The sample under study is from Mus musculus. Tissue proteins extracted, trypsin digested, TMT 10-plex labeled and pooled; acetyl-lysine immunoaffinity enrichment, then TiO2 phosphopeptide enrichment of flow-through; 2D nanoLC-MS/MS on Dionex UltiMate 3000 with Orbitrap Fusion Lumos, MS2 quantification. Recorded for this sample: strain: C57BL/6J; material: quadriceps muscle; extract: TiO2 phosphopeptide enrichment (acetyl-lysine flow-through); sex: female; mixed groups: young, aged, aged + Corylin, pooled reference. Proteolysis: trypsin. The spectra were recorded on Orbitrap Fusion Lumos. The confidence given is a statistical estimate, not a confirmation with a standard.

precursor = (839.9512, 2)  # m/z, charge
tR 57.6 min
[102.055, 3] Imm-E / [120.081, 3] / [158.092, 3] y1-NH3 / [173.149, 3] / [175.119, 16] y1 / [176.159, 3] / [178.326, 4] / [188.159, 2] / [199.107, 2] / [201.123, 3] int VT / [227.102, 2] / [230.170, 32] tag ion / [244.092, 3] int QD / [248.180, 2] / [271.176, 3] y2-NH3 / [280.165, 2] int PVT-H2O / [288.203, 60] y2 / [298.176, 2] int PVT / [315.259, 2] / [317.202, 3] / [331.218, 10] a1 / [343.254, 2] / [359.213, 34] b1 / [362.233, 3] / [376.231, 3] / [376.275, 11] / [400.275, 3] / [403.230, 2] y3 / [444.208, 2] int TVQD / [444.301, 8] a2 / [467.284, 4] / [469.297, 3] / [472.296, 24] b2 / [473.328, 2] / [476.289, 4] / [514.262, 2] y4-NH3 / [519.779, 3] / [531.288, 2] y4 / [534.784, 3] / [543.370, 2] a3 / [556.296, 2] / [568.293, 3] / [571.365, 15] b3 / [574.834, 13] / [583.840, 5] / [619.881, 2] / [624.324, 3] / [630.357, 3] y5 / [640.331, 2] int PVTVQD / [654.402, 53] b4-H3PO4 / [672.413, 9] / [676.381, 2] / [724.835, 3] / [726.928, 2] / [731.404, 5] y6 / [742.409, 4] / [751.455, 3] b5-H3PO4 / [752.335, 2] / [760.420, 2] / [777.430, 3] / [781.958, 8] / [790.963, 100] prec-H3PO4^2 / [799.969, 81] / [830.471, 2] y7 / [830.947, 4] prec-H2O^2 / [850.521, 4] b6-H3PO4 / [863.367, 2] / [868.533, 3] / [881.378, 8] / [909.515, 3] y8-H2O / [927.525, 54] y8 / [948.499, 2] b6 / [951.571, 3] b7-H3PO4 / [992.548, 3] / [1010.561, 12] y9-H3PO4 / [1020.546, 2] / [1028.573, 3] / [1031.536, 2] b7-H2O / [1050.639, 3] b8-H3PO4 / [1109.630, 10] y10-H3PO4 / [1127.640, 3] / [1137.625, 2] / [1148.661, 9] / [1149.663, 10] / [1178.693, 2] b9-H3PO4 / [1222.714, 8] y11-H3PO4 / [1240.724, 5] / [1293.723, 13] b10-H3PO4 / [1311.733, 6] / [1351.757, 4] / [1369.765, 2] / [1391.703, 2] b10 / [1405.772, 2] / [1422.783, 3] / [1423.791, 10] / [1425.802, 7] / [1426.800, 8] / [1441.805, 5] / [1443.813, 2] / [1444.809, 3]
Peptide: [TMT6plex]-EIVT[Phospho]PVTVQDLR 0.99
Modifications: a TMT 6/10/11-plex tag on the N-terminus and phosphorylation on T4
Formula: C68[13C]4H125N17[15N]O25P
Calculated mass: 1677.8905 Da
Precursor error: -1.6 ppm
Intensity explained: 63%
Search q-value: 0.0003
Protein: Titin (Ttn, A2ASS6)
Position in protein: 31511-31522
Organism: Mus musculus
Observed mass: 1677.888 Da